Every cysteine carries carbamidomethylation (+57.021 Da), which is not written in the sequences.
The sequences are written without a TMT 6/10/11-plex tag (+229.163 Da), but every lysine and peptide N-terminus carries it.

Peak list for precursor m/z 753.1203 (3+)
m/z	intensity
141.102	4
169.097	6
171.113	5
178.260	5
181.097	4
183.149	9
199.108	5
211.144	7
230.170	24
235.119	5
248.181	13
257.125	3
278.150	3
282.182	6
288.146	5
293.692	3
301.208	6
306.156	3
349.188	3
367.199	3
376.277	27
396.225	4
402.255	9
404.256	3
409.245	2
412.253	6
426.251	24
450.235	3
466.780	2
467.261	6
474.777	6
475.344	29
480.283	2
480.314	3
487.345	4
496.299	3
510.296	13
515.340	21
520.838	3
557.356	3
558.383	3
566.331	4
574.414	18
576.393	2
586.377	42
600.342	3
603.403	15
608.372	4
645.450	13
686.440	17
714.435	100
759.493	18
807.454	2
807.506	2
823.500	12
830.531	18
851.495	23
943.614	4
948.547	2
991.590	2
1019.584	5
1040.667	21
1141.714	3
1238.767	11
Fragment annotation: 376.277 y1 +K, 475.344 y2 +V, 574.414 y3 +V, 645.450 y4 +A, 759.493 y5 +N, 830.531 y6 +A, 943.614 y7 +L, 1040.667 y8 +P, 520.838 y8 2+, 1141.714 y9 +T, 1238.767 y10 +P, 301.208 b1 +A, 402.255 b2 +T, 515.340 b3 +L, 586.377 b4 +A, 714.435 b5 +Q, 851.495 b6 +H, 426.251 b6 2+, 948.547 b7 +P, 474.777 b7 2+, 1019.584 b8 +A, 510.296 b8 2+, 600.342 b10-H2O 2+, 487.345 a3, 558.383 a4, 686.440 a5, 823.500 a6, 991.590 a8, 141.102 int PA-CO, 169.097 int PA, 171.113 int AV, 181.097 int PT-H2O, 183.149 int PL-CO, 199.108 int PT, 211.144 int PL, 235.119 int HP, 257.125 int ANA, 282.182 int PLA, 306.156 int HPA, 367.199 int PAPT, 396.225 int PLAN, 409.245 int PTPL, 467.261 int PLANA, 480.283 int PTPLA, 566.331 int PLANAV, 230.170 tag ion
Suggested sequence: ATLAQHPAPTPLANAVVK 0.99
Modified residues: only the fixed ones
Elemental formula: C97[13C]8H175N25[15N]2O27
Calculated monoisotopic mass: 2256.3360 Da
Precursor mass error: +1.4 ppm
Matched intensity: 87%
Cleavages seen: 17 of 17
Protein match: MYG1 exonuclease isoform X1 (Myg1, G3HV49)
Protein's organism: Cricetulus griseus
Order not shown by the fragments: none

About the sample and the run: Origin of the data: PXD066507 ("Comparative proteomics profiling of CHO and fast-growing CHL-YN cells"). The origin of the sample is Cricetulus griseus. Recorded for this sample: tmt channels: CHO-K1-IgG cells, CHL-YN-IgG cells, lung tissue (triplicates); fraction: 12. Proteins were cut into peptides with trypsin. Spectra were recorded on Orbitrap Fusion Lumos using HCD fragmentation.